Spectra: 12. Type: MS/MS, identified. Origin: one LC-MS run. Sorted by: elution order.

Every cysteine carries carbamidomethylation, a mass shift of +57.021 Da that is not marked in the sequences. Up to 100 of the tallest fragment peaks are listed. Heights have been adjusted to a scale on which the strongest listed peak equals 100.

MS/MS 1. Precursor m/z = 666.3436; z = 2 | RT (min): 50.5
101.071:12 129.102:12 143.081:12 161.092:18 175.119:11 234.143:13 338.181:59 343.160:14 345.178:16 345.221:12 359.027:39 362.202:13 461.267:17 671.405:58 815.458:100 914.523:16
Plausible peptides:
- TSDGGVGSPLVQSK [0.90]
Molecular formula: C55H94N16O22 | Precursor mass error: -0.2 ppm | Cleavages seen: 6 of 13 | Protein: Nicotinamide phosphoribosyltransferase (NPT1, D9I2J1) | Observed mass: 1330.673 Da
What each peak is:
y8	815.458
y6	671.405
a2	161.092
y4	461.267
y3-NH3	345.178
y9	914.523
y3	362.202
y2	234.143
imm(Q)	101.071
y1-H2O	129.102

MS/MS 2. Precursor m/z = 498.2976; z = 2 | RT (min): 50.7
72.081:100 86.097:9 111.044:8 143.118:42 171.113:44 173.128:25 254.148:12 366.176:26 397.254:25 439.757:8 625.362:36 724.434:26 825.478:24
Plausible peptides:
- VATVIDHIK [0.99]
Molecular formula: C45H78N12O13 | Precursor mass error: -0.5 ppm | Cleavages seen: 4 of 8 | Protein: Uncharacterized protein (CHLRE_08g359600v5, A0A2K3DGF2) | Observed mass: 994.581 Da
What each peak is:
imm(V)	72.081
b2	171.113
a2	143.118
y5	625.362
int(IDH)	366.176
y6	724.434
y3	397.254
y7	825.478
b3-H2O	254.148
imm(L/I)	86.097
y8-H2O^2+	439.757

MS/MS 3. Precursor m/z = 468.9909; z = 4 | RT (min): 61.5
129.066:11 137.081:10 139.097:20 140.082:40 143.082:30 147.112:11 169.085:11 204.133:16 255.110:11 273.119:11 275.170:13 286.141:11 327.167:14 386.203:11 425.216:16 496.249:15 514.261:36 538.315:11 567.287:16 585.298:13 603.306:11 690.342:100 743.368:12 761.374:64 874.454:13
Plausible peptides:
- AAATGAAAAAGSQLASAQEAGK [0.90]
Molecular formula: C76H129N25O30 | Precursor mass error: +0.4 ppm | Cleavages seen: 10 of 21 | Protein: Uncharacterized protein (CHLRE_06g263250v5, A0A2K3DMT2) | Observed mass: 1871.934 Da
What each peak is:
y7	690.342
y8	761.374
b7	514.261
b2	143.082
y2	204.133
b8-H2O	567.287
b6-H2O	425.216
b7-H2O	496.249
b8	585.298
y9	874.454
y3	275.170
y8-H2O	743.368
y1	147.112
int(GA)	129.066
int(GSQ-H2O)	255.110
y6	603.306
int(GSQ)	273.119
y4-H2O	386.203

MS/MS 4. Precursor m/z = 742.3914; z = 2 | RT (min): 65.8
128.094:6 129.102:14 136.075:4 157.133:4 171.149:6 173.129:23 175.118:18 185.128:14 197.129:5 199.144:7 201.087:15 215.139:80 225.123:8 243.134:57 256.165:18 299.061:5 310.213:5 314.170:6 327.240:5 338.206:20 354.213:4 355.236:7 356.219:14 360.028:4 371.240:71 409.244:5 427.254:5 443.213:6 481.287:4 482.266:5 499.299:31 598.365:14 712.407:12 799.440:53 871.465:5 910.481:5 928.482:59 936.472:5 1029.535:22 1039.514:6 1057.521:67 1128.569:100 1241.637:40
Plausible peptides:
- EILAEESNVQPVR [0.99]
Molecular formula: C63H106N18O23 | Precursor mass error: +0.3 ppm | Cleavages seen: 10 of 12 | Protein: Serine/threonine-protein phosphatase (CHLRE_03g199983v5, A8JBP0) | Observed mass: 1482.768 Da
What each peak is:
y10	1128.569
a2	215.139
y3	371.240
y9	1057.521
y8	928.482
b2	243.134
y7	799.440
y11	1241.637
y4	499.299
b3-H2O	338.206
y1	175.118
int(AE)	201.087
int(LA)	185.128
b3	356.219
y5	598.365
y6	712.407
b2-H2O	225.123
int(LAE)	314.170
y9-H2O	1039.514
int(LAEE)	443.213
int(PV)	197.129
b4-H2O	409.244
y4-NH3	482.266
b4	427.254
y8-H2O	910.481
y4-H2O	481.287
y3-NH3	354.213
int(LA-CO)	157.133

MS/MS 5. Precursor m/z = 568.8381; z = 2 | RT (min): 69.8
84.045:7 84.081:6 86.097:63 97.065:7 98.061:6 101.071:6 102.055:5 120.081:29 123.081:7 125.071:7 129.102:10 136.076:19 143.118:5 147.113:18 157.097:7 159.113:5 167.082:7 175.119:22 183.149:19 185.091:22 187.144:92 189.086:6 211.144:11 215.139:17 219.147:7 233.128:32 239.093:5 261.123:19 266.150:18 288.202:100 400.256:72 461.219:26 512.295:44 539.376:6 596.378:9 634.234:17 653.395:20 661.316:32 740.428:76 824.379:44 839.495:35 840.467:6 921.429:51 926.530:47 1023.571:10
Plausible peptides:
- IPSVSGPVPGVK [0.99]
Molecular formula: C52H89N13O15 | Precursor mass error: +1.4 ppm | Cleavages seen: 8 of 11 | Protein: UDP-N-acetylglucosamine diphosphorylase (CHLRE_07g345300v5, A0A2K3DKW5) | Observed mass: 1135.662 Da
What each peak is:
y8	740.428
y4	400.256
imm(L/I)	86.097
y10	926.530
y11^2+	512.295
y9	839.495
y7	653.395
a2	183.149
y1	147.113
b2	211.144
y1-H2O	129.102
y11	1023.571
y6	596.378
imm(K-NH3)	84.081

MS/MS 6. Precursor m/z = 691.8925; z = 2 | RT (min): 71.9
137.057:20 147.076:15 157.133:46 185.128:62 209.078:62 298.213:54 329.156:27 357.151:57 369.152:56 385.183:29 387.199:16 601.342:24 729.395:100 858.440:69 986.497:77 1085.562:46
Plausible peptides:
- AILVQEGAGGAALGR [0.90]
Molecular formula: C59H103N19O19 | Precursor mass error: +1.9 ppm | Cleavages seen: 6 of 14 | Protein: HpcH/HpaI aldolase/citrate lyase domain-containing protein (CHLRE_01g015550v5, A0A2K3E5S0) | Observed mass: 1381.770 Da
What each peak is:
y9	729.395
y11	986.497
y10	858.440
b2	185.128
b3	298.213
a2	157.133
y12	1085.562
y7	601.342

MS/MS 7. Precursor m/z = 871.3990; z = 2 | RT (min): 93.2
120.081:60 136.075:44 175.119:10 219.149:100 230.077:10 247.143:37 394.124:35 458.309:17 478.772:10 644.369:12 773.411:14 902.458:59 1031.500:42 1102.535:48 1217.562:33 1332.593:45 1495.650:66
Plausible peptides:
- FVYDDAEEEADLVAR [0.99]
Molecular formula: C76H112N18O29 | Precursor mass error: -0.5 ppm | Cleavages seen: 10 of 14 | Protein: Ribosome-binding factor A (CHLRE_02g145000v5, A0A2K3E3V8) | Observed mass: 1740.783 Da
What each peak is:
a2	219.149
y13	1495.650
imm(F)	120.081
y8	902.458
y10	1102.535
y12	1332.593
imm(Y)	136.075
y9	1031.500
b2	247.143
int(YDD)	394.124
y11	1217.562
y4	458.309
y7	773.411
y6	644.369
y1	175.119

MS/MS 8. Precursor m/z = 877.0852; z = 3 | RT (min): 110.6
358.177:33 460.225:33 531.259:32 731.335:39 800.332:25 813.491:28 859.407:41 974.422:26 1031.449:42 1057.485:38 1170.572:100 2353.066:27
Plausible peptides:
- DSGLFTHVAELPIM(+15.99)AGDGAAEAGGGGGR [0.90]
Molecular formula: C110H173N33O40S | Precursor mass error: +3.8 ppm | Cleavages seen: 8 of 27 | Protein: tRNA ligase phosphodiesterase domain-containing protein (CHLRE_07g352800v5, A0A2K3DLH3) | Observed mass: 2628.234 Da
What each peak is:
b11	1170.572
y13	1031.449
y11	859.407
y9	731.335
b10	1057.485
int(PIM(+15.99))	358.177
y6	460.225
y7	531.259
y25-NH3	2353.066
y12	974.422

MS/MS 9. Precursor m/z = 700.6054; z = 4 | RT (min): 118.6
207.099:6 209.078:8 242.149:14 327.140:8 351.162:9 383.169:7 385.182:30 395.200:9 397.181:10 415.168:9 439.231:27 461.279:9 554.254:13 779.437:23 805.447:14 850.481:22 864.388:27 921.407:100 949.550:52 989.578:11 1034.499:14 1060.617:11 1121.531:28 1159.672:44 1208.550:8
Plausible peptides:
- VAALSITHGVPIPSM(+15.99)TSSLGYFDTYR [0.90]
Molecular formula: C126H195N31O39S | Precursor mass error: -0.9 ppm | Cleavages seen: 12 of 25 | Observed mass: 2798.392 Da
What each peak is:
y7	921.407
b10	949.550
b12	1159.672
y9	1121.531
y3	439.231
y6	864.388
b9	850.481
y8	1034.499
b3	242.149
y4	554.254
y5^2+	351.162
y10	1208.550

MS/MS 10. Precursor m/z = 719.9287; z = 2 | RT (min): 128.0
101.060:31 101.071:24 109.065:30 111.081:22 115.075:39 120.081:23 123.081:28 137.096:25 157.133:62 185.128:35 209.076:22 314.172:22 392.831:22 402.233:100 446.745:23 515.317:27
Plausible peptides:
- ALEVLEGLVLPGTK [0.90]
Molecular formula: C66H115N15O20 | Precursor mass error: -1.0 ppm | Cleavages seen: 4 of 13 | Protein: CCT-theta (CHLRE_03g168450v5, A8IF08) | Observed mass: 1437.843 Da
What each peak is:
y4	402.233
a2	157.133
b2	185.128
y5	515.317
b3	314.172

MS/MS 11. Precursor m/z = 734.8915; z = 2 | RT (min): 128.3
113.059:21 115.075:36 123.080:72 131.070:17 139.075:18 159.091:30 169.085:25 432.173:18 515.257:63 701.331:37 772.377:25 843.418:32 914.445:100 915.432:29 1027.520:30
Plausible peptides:
- ALAWLAAAWPEGGR [0.90]
Molecular formula: C69H101N19O17 | Precursor mass error: +4.2 ppm | Cleavages seen: 6 of 13 | Observed mass: 1467.768 Da
What each peak is:
y9	914.445
y5	515.257
y6	701.331
y8	843.418
imm(W)	159.091
y10	1027.520
y7	772.377

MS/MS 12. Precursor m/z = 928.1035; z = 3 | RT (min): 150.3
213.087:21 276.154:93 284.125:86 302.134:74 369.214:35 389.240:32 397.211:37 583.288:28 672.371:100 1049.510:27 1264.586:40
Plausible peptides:
- ETAIWFPEGITSWSQTM(+15.99)EPWLKE [0.90]
Molecular formula: C129H184N28O39S | Precursor mass error: -3.9 ppm | Cleavages seen: 5 of 22 | Protein: Nucleoside diphosphate kinase (CHLRE_07g325734v5, A0A2K3DJF1) | Observed mass: 2781.289 Da
What each peak is:
y5	672.371
y2	276.154
b3-H2O	284.125
b3	302.134
y10	1264.586
b4-H2O	397.211
y3	389.240
b5-H2O	583.288
b2-H2O	213.087

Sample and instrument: Sample from Chlamydomonas reinhardtii. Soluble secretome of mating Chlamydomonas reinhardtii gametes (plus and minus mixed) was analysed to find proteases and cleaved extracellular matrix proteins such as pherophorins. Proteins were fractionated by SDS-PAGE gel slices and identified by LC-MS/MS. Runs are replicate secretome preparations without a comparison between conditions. The sample: material: soluble secretome of mating gametes; extract: SDS-PAGE gel slice, tryptic digest. The enzyme used for digestion was trypsin. The measurements were made on Orbitrap Fusion.